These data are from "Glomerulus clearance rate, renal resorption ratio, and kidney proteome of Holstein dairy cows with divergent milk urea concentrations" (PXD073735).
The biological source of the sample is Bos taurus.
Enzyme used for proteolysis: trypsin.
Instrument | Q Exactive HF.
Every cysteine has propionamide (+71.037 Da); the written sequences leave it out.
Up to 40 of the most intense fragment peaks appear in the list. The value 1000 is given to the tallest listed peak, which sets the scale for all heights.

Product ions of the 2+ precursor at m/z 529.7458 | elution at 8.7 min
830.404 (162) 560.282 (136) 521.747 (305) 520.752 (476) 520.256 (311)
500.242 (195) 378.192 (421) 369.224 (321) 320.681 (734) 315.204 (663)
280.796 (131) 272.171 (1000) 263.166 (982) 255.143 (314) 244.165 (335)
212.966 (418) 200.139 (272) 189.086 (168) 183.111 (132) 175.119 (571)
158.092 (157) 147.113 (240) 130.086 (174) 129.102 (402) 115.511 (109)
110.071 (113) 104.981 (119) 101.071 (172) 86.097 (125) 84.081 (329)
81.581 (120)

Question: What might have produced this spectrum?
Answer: STDDDRPPR (99%)

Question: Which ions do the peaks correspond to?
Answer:
158.09  y1-17
175.12  y1
189.09  b2
255.14  y2-17
263.17  y4^2
272.17  y2
320.68  y5^2
369.22  y3
378.19  y6^2

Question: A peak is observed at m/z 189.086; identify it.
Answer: You are looking at b2 at m/z 189.086, which corresponds to the first 2 residues (ST), charge 1+.